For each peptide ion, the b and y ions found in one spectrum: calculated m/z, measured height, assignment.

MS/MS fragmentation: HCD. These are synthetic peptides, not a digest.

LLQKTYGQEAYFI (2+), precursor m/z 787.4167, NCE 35
132.102 12 y1+
227.175 43 b2+
279.170 100 y2+
355.234 19 b3+
466.764 5 b8++
483.329 6 b4+
531.285 7 b9++
584.377 13 b5+
747.440 7 b6+
804.461 7 b7+
932.520 17 b8+
1061.563 7 b9+
1132.600 14 b10+
1295.663 3 b11+

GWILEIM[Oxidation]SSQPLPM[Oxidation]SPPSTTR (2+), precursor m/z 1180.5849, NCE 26
175.119 7 y1+
244.108 20 b2+
357.192 10 b3+
599.319 6 b5+
658.352 40 y6+
712.403 11 b6+
745.384 19 y7+
946.470 7 b8+
989.472 100 y9+
1002.492 7 y18++
1161.561 10 b10+
1199.609 86 y11+
1327.667 8 y12+
1371.698 18 b12+
1414.699 9 y13+
1648.767 9 y15+
1761.851 8 y16+

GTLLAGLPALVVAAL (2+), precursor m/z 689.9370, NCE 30
132.102 75 y1+
203.139 87 y2+
272.160 58 b3+
274.176 18 y3+
373.245 15 y4+
385.245 100 b4+
456.282 52 b5+
513.303 22 b6+
626.387 24 b7+
753.487 24 y8+
794.477 23 b9+
907.561 32 b10+
1006.630 32 b11+

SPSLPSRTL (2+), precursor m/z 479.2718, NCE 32
132.102 1 y1+
185.092 21 b2+
233.150 1 y2+
272.124 16 b3+
287.171 9 y5++
343.713 1 y6++
363.201 1 b7++
385.208 2 b4+
389.251 1 y3+
435.756 6 y8++
476.283 4 y4+
573.336 100 y5+
686.420 12 y6+
773.452 31 y7+
870.504 1 y8+

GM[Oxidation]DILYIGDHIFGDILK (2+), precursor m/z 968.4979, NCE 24
260.197 14 y2+
320.091 41 b3+
433.175 22 b4+
546.259 28 b5+
692.398 27 y6+
752.414 34 y13++
808.956 24 y14++
822.407 32 b7+
942.541 19 y8+
1057.568 24 y9+
1114.589 100 y10+
1227.673 60 y11+
1390.737 52 y12+
1503.821 41 y13+

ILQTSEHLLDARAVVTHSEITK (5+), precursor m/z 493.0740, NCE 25
147.113 13 y1+
227.175 31 b2+
248.160 3 y2+
355.234 4 b3+
357.693 2 y6++
361.245 2 y3+
414.238 3 y11+++
437.917 100 y12+++
476.260 2 y13+++
490.287 2 y4+
513.954 4 y14+++
518.295 4 b9++
551.649 6 y15+++
575.809 5 b10++
577.319 12 y5+
583.328 15 b16+++
597.336 9 y16+++
611.327 3 b11++
640.350 4 y17+++
656.373 9 y12++
669.360 12 y18+++
689.378 3 b12++
703.043 37 y19+++
745.729 5 y20+++
770.428 4 y14++
826.970 3 y15++

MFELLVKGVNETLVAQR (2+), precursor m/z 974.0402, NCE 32
175.119 12 y1+
279.116 16 b2+
303.178 2 y2+
374.215 14 y3+
408.159 53 b3+
473.283 6 y4+
521.243 45 b4+
607.846 14 y11++
634.327 29 b5+
657.380 10 y12++
687.415 10 y6+
733.395 14 b6+
770.464 7 y14++
816.457 5 y7+
834.986 6 y15++
908.520 2 y16++
918.512 6 b8+
930.500 20 y8+
1017.580 3 b9+
1029.569 10 y9+
1086.590 100 y10+
1214.685 62 y11+
1313.754 25 y12+
1426.838 9 y13+

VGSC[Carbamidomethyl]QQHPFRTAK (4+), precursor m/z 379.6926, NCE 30
147.113 15 y1+
157.097 10 b2+
319.198 2 y3+
360.214 56 y6++
424.880 9 y10+++
428.743 15 y7++
453.891 3 y11+++
475.299 6 y4+
492.772 5 y8++
556.802 15 y9++
622.367 13 y5+
636.817 47 y10++
719.420 100 y6+
856.479 20 y7+
984.537 6 y8+

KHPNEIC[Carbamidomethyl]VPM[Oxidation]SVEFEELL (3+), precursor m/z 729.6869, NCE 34
132.102 100 y1+
245.186 68 y2+
266.161 34 b2+
374.229 8 y3+
440.211 13 b7++
489.745 7 b8++
538.271 9 b9++
606.299 15 b5+
611.789 14 b10++
655.305 15 b11++
704.839 20 b12++
719.383 20 b6+
769.361 57 b13++
842.895 18 b14++
879.414 19 b7+
907.416 16 b15++
971.937 12 b16++
978.483 71 b8+

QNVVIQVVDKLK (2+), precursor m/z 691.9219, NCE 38
147.113 20 y1+
243.109 100 b2+
260.197 27 y2+
342.177 76 b3+
388.292 49 y3+
415.261 1 y7++
441.246 12 b4+
471.803 3 y8++
503.319 42 y4+
521.337 2 y9++
554.330 4 b5+
570.871 1 y10++
602.387 36 y5+
618.869 1 b11++
627.893 1 y11++
682.388 3 b6+
701.456 35 y6+
781.457 1 b7+
829.514 30 y7+
942.598 55 y8+
1041.667 34 y9+
1140.735 13 y10+
1254.778 2 y11+

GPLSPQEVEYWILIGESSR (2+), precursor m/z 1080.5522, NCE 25
155.081 10 b2+
175.119 2 y1+
262.151 1 y2+
268.166 7 b3+
349.183 9 y3+
355.198 28 b4+
452.250 2 b5+
478.226 5 y4+
535.247 76 y5+
580.309 6 b6+
648.331 29 y6+
709.352 9 b7+
761.415 39 y7+
808.420 17 b8+
874.499 20 y8+
903.457 100 y15++
937.463 9 b9+
946.973 26 y16++
1052.042 2 y18++
1060.579 28 y9+
1100.526 13 b10+
1223.642 19 y10+
1286.605 9 b11+
1352.684 36 y11+
1399.689 12 b12+
1451.753 21 y12+
1512.773 6 b13+
1580.796 9 y13+
1625.857 16 b14+
1708.854 5 y14+
1805.907 38 y15+

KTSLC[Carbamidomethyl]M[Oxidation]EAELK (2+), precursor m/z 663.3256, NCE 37
147.113 100 y1+
230.150 21 b2+
260.197 90 y2+
317.182 5 b3+
369.170 5 b6++
389.239 18 y3+
430.266 11 b4+
433.691 8 b7++
448.696 3 y7++
460.277 41 y4+
505.238 3 y8++
589.319 28 y5+
590.297 12 b5+
736.355 11 y6+
737.332 9 b6+
866.375 16 b7+
896.385 23 y7+
937.412 16 b8+
1009.469 9 y8+
1066.454 23 b9+
1096.501 23 y9+
1179.538 8 b10+
1197.549 20 y10+